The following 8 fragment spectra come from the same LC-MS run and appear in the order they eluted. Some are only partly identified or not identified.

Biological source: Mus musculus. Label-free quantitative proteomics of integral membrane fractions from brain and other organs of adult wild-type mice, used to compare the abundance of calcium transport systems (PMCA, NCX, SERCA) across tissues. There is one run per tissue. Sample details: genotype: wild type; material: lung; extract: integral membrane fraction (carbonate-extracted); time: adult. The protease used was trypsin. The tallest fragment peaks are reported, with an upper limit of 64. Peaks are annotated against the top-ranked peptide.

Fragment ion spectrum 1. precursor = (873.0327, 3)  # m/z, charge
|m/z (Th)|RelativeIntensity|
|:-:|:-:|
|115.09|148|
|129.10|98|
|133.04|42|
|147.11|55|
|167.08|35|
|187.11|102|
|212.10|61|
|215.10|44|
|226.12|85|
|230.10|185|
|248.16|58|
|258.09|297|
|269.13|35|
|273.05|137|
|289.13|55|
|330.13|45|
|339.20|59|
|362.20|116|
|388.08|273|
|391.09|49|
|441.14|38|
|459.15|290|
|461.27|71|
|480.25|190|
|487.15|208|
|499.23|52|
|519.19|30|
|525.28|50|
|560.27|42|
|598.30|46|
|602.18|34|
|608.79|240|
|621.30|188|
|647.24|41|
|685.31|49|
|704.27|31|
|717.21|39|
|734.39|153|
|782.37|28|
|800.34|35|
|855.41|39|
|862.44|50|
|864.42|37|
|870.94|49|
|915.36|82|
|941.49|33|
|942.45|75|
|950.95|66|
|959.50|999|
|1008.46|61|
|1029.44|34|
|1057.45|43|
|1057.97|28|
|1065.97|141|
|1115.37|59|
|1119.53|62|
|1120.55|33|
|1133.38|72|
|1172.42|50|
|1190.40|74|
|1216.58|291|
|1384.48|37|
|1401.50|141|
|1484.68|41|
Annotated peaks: 147.11 [y1 +K], 248.16 [y2 +T], 362.20 [y3 +N], 461.27 [y4 +V], 621.30 [y5 +C[+57.0215]], 734.39 [y6 +L], 862.44 [y7 +Q], 959.50 [y8 +P], 480.25 [y8++], 1119.53 [y9 +C[+57.0215]], 560.27 [y9++], 1216.58 [y10 +P], 608.79 [y10++], 1484.68 [y13 +GPN], 1008.46 [y17++], 1065.97 [y18++ +D], 273.05 [b2 +C[+39.9949]E], 388.08 [b3 +D], 487.15 [b4 +V], 602.18 [b5 +D], 1133.38 [b9], 1190.40 [b10 +G], 1401.50 [b12 +PN], 129.10 [y1-H2O], 941.49 [y8-H2O], 1057.45 [y18-NH3++], 1115.37 [b9-H2O], 1384.48 [b12-NH3], 459.15 [a4], 187.11 [int DV-CO], 212.10 [int PN], 215.10 [int DV], 226.12 [int PQ], 230.10 [int PC[+57.0215]-CO], 258.09 [int PC[+57.0215]], 269.13 [int GPN], 289.13 [int C[+57.0215]K], 330.13 [int DVD], 339.20 [int PQL], 391.09 [int DDC[+57.0215]], 499.23 [int C[+57.0215]PQL], 519.19 [int DDC[+57.0215]K], 598.30 [int PQLC[+57.0215]V], 133.04 [C(cam) immonium]
Candidates, best first: {"C[+39.9949]EDVDDC[+57.0215]KQGPNPC[+57.0215]PQLC[+57.0215]VNTK": "75%"}

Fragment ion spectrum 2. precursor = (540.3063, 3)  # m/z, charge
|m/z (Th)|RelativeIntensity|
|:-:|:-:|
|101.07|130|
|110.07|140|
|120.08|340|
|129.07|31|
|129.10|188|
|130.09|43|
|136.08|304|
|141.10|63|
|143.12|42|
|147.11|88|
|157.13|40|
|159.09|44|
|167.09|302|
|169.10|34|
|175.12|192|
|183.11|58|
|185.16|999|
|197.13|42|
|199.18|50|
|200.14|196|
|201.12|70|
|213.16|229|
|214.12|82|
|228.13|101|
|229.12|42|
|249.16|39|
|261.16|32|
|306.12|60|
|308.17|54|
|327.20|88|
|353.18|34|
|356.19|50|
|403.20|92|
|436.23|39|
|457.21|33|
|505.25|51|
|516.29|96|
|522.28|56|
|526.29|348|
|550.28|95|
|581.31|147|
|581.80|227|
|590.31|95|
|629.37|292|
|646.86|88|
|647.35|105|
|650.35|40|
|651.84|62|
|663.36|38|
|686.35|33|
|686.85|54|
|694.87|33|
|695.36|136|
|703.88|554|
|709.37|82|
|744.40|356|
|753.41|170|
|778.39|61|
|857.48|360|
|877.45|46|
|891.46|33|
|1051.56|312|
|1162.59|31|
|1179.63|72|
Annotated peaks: 175.12 [y1 +R], 403.20 [y3 +NN], 516.29 [y4 +L], 629.37 [y5 +L], 744.40 [y6 +D], 857.48 [y7 +L], 1051.56 [y8 +H[+57.0215]], 526.29 [y8++], 1179.63 [y9 +Q], 590.31 [y9++], 646.86 [y10++ +L], 703.88 [y11++ +N], 753.41 [y12++ +V], 213.16 [b2 +LV], 327.20 [b3 +N], 1162.59 [y9-NH3], 581.31 [y9-H2O++], 581.80 [y9-NH3++], 694.87 [y11-H2O++], 695.36 [y11-NH3++], 185.16 [a2], 200.14 [int NL-CO], 201.12 [int LD-CO], 214.12 [int VN], 228.13 [int NL], 229.12 [int LD], 308.17 [int H[+57.0215]L], 356.19 [int NLQ], 436.23 [int LQH[+57.0215]], 550.28 [int NLQH[+57.0215]], 101.07 [Q immonium], 110.07 [H immonium], 647.35 [y10++ 13C]
Candidates, best first: {"LVNLQH[+57.0215]LDLLNNR": "75%"}

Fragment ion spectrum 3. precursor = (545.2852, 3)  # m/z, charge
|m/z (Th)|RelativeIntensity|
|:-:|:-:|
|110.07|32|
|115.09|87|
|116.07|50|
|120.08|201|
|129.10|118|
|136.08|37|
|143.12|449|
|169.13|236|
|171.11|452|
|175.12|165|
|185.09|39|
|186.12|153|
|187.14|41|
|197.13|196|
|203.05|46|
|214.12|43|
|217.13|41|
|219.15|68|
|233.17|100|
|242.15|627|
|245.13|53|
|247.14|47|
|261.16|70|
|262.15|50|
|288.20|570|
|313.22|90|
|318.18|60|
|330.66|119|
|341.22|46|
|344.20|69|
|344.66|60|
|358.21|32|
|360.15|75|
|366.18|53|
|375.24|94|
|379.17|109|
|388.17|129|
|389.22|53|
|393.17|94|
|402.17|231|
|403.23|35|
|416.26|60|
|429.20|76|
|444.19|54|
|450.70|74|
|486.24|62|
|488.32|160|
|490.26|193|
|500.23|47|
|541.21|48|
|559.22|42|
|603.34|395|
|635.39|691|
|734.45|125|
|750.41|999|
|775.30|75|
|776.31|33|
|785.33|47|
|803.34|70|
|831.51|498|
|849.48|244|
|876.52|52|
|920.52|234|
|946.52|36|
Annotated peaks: 175.12 [y1 +R], 262.15 [y2 +S], 375.24 [y3 +L], 488.32 [y4 +I], 635.39 [y5 +F], 734.45 [y6 +V], 831.51 [y7 +P], 416.26 [y7++], 946.52 [y8 +D], 444.19 [b4], 344.66 [b6++ +PF], 803.34 [b7 +D], 402.17 [b7++], 450.70 [b8++ +P], 500.23 [b9++ +V], 245.13 [y2-NH3], 358.21 [y3-NH3], 785.33 [b7-H2O], 393.17 [b7-H2O++], 344.20 [int PVF], 360.15 [int PFD], 120.08 [F immonium]
Candidates, best first: {"M[+15.9949]E[-18.0106]GKPFDPVFILSR": "75%", "M[+15.9949]EGKPFD[-18.0106]PVFILSR": "5%", "ME[-18.0106]GKP[+15.9949]FDPVFILSR": "5%"}
The fragments leave the site open.
Species: Mus musculus

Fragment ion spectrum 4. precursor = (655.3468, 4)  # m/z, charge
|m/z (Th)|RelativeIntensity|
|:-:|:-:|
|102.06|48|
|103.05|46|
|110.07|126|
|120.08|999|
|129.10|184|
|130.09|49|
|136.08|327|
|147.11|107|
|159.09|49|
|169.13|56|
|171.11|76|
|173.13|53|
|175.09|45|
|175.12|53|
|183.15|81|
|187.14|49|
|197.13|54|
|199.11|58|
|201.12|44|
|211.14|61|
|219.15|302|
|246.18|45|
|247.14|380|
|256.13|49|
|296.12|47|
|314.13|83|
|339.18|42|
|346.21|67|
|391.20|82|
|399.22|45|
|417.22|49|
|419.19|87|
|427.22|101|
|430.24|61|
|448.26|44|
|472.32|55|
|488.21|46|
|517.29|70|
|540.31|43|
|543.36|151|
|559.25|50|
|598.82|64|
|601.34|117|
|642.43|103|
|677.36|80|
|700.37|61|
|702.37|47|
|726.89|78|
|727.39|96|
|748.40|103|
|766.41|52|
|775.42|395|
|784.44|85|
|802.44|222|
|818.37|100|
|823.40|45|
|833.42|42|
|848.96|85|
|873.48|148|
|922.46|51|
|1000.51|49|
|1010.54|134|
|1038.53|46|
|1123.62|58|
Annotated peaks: 147.11 [y1 +K], 246.18 [y2 +V], 448.26 [y3 +W[+15.9949]], 802.44 [y6 +PEK], 873.48 [y7 +A], 1010.54 [y8 +H], 1123.62 [y9 +L], 726.89 [y12++ +SEI], 775.42 [y13++ +P], 517.29 [y13+++], 848.96 [y14++ +F], 247.14 [b2 +VF], 346.21 [b3 +V], 922.46 [b9], 129.10 [y1-H2O], 130.09 [y1-NH3], 430.24 [y3-H2O], 784.44 [y6-H2O], 766.41 [y13-H2O++], 1000.51 [y17-H2O++], 833.42 [b8-H2O], 219.15 [a2], 169.13 [int VP-CO], 171.11 [int PT-CO], 197.13 [int VP], 199.11 [int PT], 256.13 [int PTG], 296.12 [int PSE-H2O], 314.13 [int PSE], 419.19 [int PTGY], 427.22 [int PSEI], 540.31 [int PSEIL], 677.36 [int PSEILH], 102.06 [E immonium], 110.07 [H immonium], 120.08 [F immonium], 136.08 [Y immonium], 159.09 [W immonium], 727.39 [y12++ 13C]
Candidates, best first: {"VFVPTGYSAFPSEILHAPEKW[+15.9949]VK": "85%"}
Chemical formula: C126H184N28O33 | Theoretical neutral mass: 2617.3581 Da | Cleavages seen: 12 of 22 | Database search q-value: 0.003 | Species: Mus musculus

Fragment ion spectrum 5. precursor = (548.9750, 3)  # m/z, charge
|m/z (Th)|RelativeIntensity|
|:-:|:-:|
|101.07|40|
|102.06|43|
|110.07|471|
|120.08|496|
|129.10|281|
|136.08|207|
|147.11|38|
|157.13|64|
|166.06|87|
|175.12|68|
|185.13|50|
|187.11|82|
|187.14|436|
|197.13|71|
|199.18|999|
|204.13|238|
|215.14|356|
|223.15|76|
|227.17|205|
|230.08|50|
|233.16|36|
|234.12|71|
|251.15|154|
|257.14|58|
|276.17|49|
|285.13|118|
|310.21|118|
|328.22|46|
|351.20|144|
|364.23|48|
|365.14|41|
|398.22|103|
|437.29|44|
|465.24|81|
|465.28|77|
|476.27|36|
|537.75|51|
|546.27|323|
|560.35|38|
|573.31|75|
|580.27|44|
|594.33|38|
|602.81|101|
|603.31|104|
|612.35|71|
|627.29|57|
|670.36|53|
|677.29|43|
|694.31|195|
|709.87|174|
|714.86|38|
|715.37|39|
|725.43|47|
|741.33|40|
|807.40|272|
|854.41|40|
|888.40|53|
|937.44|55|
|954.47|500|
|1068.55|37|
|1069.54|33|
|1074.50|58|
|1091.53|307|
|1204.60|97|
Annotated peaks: none made
Candidates, best first: unidentified

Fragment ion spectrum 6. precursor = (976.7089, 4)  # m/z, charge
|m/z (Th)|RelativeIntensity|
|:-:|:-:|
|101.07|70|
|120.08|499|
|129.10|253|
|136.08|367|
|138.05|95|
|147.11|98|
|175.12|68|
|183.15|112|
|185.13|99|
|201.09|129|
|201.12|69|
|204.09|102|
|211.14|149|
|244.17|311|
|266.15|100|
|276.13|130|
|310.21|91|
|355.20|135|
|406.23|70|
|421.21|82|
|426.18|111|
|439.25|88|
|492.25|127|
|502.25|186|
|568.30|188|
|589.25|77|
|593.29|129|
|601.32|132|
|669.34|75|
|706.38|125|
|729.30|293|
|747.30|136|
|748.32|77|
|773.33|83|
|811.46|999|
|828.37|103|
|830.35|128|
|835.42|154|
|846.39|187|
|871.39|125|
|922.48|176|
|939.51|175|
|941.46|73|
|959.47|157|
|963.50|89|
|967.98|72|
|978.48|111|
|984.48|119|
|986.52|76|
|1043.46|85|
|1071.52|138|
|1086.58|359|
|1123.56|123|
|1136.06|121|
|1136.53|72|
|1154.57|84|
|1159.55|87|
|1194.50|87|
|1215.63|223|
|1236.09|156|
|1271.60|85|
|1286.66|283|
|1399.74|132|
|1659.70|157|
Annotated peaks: 147.11 [y1 +K], 244.17 [y2 +P], 502.25 [y4 +EE], 601.32 [y5 +V], 811.46 [y7 +PL], 406.23 [y7++], 939.51 [y8 +Q], 1086.58 [y9 +F], 1215.63 [y10 +E], 1286.66 [y11 +A], 1399.74 [y12 +L], 421.21 [b3 +KYE], 492.25 [b4 +A], 593.29 [b5 +T], 706.38 [b6 +L], 835.42 [b7 +E], 773.33 [b13++], 1659.70 [b14 +N], 830.35 [b14++], 129.10 [y1-H2O], 355.20 [y3-H2O], 922.48 [y8-NH3], 1271.60 [y23-NH3++], 729.30 [b12-NH3++], 1194.50 [b21-H2O++], 183.15 [int PL-CO], 185.13 [int LA], 201.09 [int EA], 201.12 [int TV], 211.14 [int PL], 266.15 [int PPA], 276.13 [int FQ], 310.21 [int PLV], 426.18 [int PPAC[+57.0215]], 439.25 [int PLVE], 568.30 [int PLVEE], 589.25 [int PPAC[+57.0215]Y], 101.07 [Q immonium], 120.08 [F immonium], 136.08 [Y immonium]
Candidates, best first: {"KYEATLEKC[+57.0215]C[+47.9847]AEANPPAC[+57.0215]YGTVLAEFQPLVEEPK": "85%"}
Chemical formula: C170H263N41O58S3 | Theoretical neutral mass: 3902.8053 Da | Cleavages seen: 17 of 33 | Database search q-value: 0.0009 | Species: Mus musculus

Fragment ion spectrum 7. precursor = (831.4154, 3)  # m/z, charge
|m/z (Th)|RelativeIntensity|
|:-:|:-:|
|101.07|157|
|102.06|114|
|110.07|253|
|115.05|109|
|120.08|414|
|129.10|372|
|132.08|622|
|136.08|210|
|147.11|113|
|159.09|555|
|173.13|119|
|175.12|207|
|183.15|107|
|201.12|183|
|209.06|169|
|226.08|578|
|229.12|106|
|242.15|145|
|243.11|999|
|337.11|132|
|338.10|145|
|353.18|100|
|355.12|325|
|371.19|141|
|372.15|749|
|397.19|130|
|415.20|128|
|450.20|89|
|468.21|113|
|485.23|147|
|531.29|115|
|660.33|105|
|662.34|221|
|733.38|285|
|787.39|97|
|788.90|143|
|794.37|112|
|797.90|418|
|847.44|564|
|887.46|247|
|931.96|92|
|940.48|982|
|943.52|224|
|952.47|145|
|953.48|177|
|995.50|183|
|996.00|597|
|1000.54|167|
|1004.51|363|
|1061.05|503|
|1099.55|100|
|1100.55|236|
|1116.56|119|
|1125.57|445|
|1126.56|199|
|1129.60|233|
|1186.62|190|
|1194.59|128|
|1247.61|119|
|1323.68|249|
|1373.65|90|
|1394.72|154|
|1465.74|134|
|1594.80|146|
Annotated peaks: 175.12 [y1 +R], 531.29 [y4 +ENL], 660.33 [y5 +E], 943.52 [y8 +IGL], 1129.60 [y9 +W], 1323.68 [y10 +H[+57.0215]], 662.34 [y10++], 1394.72 [y11 +A], 1465.74 [y12 +A], 733.38 [y12++], 1594.80 [y13 +E], 797.90 [y13++], 847.44 [y14++ +V], 940.48 [y15++ +W], 1004.51 [y16++ +Q], 1061.05 [y17++ +L], 1125.57 [y18++ +E], 243.11 [b2 +NQ], 372.15 [b3 +E], 485.23 [b4 +L], 788.90 [y13-H2O++], 931.96 [y15-NH3++], 995.50 [y16-H2O++], 996.00 [y16-NH3++], 1116.56 [y18-H2O++], 226.08 [b2-NH3], 355.12 [b3-NH3], 468.21 [b4-NH3], 201.12 [int VE-CO], 229.12 [int VE], 242.15 [int LQ], 353.18 [int QEL-H2O], 371.19 [int QEL], 397.19 [int WVE-H2O], 415.20 [int WVE], 101.07 [Q immonium], 102.06 [E immonium], 110.07 [H immonium], 159.09 [W immonium]
Candidates, best first: {"NQELQWVEAAH[+57.0215]WIGLEENLR": "40%", "NQELQWVEAAHWIGLE[+57.0215]ENLR": "20%"}
The fragments leave the site open.

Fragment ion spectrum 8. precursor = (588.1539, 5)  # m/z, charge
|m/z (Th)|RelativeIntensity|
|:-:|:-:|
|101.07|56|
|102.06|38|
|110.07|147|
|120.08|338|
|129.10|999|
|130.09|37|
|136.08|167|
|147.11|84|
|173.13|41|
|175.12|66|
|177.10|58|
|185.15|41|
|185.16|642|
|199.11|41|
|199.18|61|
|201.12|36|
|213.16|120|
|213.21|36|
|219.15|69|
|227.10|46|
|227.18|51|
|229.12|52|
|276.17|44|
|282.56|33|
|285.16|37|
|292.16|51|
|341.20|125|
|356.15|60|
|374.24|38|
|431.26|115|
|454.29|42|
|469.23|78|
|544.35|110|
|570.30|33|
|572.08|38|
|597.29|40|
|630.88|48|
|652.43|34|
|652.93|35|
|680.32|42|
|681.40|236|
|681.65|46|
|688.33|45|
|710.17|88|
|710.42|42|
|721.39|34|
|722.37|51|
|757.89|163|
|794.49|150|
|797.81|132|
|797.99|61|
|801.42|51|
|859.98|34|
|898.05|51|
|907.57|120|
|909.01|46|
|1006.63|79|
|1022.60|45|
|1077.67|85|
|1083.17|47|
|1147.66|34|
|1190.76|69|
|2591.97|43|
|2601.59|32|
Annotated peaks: 147.11 [y1 +K], 374.24 [y3 +NL], 431.26 [y4 +G], 544.35 [y5 +L], 681.40 [y6 +H], 341.20 [y6++], 794.49 [y7 +L], 907.57 [y8 +I], 454.29 [y8++], 1006.63 [y9 +V], 1077.67 [y10 +A], 1190.76 [y11 +L], 652.43 [y12++ +I], 898.05 [y16++], 1083.17 [y19++ +EIQ], 1147.66 [y20++ +E], 797.81 [y21+++ +P], 213.16 [b2 +VI], 129.10 [y1-H2O], 130.09 [y1-NH3], 185.16 [a2], 173.13 [int TV-CO], 199.11 [int PE-CO], 199.18 [int IL-CO], 201.12 [int TV], 227.10 [int PE], 227.18 [int IL], 276.17 [int FK], 285.16 [int LGN], 292.16 [int YK], 356.15 [int PEE], 469.23 [int PEEI], 597.29 [int PEEIQ], 101.07 [Q immonium], 102.06 [E immonium], 110.07 [H immonium], 120.08 [F immonium], 136.08 [Y immonium], 652.93 [y12++ 13C]
Candidates, best first: {"VIGFKPEEIQTVYKILAVILHLGNLK with an M+1 precursor": "99%"}
Chemical formula: C140H231N33O35 | Theoretical neutral mass: 2934.7310 Da | Cleavages seen: 16 of 25 | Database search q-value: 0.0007 | Species: Mus musculus